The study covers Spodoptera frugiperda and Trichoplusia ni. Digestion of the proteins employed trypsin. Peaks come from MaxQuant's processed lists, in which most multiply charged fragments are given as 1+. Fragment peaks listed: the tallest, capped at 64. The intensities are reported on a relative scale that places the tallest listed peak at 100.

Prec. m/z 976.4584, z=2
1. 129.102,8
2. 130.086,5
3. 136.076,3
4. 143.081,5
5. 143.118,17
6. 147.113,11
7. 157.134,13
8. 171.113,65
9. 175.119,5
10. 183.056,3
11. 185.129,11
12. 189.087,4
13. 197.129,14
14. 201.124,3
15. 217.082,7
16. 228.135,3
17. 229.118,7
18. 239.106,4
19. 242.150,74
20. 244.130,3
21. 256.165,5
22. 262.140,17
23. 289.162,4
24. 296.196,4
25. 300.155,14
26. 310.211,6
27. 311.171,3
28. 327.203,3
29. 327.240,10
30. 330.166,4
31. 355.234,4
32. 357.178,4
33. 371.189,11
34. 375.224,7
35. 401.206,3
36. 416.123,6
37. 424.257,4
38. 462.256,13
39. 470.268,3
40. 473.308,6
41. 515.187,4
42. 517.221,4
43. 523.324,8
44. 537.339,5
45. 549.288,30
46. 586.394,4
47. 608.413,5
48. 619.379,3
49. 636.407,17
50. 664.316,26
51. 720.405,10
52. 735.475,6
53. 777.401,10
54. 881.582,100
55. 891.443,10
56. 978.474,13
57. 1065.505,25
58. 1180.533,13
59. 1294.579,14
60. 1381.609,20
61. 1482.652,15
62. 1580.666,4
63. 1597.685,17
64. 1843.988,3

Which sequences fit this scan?
VAALDTSNDSSNLDSSLDK [confident]

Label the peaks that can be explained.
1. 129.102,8 [y1-H2O]
2. 130.086,5 [y1-NH3]
3. 136.076,3 [none]
4. 143.081,5 [int. AA]
5. 143.118,17 [a2]
6. 147.113,11 [y1]
7. 157.134,13 [int. AL-CO]
8. 171.113,65 [b2]
9. 175.119,5 [none]
10. 183.056,3 [none]
11. 185.129,11 [int. AL]
12. 189.087,4 [int. TS]
13. 197.129,14 [none]
14. 201.124,3 [int. SL]
15. 217.082,7 [int. DT]
16. 228.135,3 [int. NL]
17. 229.118,7 [int. LD]
18. 239.106,4 [none]
19. 242.150,74 [b3]
20. 244.130,3 [y2-H2O]
21. 256.165,5 [int. AAL]
22. 262.140,17 [y2]
23. 289.162,4 [none]
24. 296.196,4 [none]
25. 300.155,14 [int. ALD]
26. 310.211,6 [none]
27. 311.171,3 [none]
28. 327.203,3 [none]
29. 327.240,10 [a4]
30. 330.166,4 [int. LDT]
31. 355.234,4 [b4]
32. 357.178,4 [none]
33. 371.189,11 [none]
34. 375.224,7 [y3]
35. 401.206,3 [int. ALDT]
36. 416.123,6 [none]
37. 424.257,4 [none]
38. 462.256,13 [y4]
39. 470.268,3 [none]
40. 473.308,6 [none]
41. 515.187,4 [none]
42. 517.221,4 [none]
43. 523.324,8 [none]
44. 537.339,5 [none]
45. 549.288,30 [y5]
46. 586.394,4 [none]
47. 608.413,5 [none]
48. 619.379,3 [none]
49. 636.407,17 [none]
50. 664.316,26 [y6]
51. 720.405,10 [none]
52. 735.475,6 [none]
53. 777.401,10 [y7]
54. 881.582,100 [none]
55. 891.443,10 [y8]
56. 978.474,13 [y9]
57. 1065.505,25 [y10]
58. 1180.533,13 [y11]
59. 1294.579,14 [y12]
60. 1381.609,20 [y13]
61. 1482.652,15 [y14]
62. 1580.666,4 [y15-NH3]
63. 1597.685,17 [y15]
64. 1843.988,3 [none]